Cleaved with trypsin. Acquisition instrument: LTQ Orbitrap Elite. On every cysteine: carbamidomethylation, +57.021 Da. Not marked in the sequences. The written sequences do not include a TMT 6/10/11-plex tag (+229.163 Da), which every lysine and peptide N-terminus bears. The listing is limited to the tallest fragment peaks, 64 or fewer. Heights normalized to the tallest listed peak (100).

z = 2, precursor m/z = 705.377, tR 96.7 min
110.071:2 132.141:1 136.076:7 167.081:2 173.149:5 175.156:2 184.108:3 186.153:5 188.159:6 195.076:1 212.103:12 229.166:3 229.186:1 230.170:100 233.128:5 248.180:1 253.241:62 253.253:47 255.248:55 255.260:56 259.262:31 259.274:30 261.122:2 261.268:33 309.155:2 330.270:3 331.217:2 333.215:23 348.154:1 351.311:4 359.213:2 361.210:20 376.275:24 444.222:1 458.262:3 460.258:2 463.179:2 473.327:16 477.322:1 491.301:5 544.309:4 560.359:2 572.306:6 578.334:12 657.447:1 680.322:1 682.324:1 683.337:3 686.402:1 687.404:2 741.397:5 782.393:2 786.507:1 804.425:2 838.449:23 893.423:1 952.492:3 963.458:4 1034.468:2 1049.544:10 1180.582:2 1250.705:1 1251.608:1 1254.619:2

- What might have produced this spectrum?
  1. MPNPYSDK | 99%

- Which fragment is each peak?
  136.076 is Imm-Y, 230.170 is whole tag, 309.155 is internal-PNP, 333.215 is a1, 348.154 is internal-PYS, 361.210 is b1, 376.275 is y1, 458.262 is b2, 463.179 is internal-PYSD, 491.301 is y2, 544.309 is a3, 572.306 is b3, 578.334 is y3, 741.397 is y4, 838.449 is y5, 952.492 is y6, 1049.544 is y7

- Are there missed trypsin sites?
  No, none.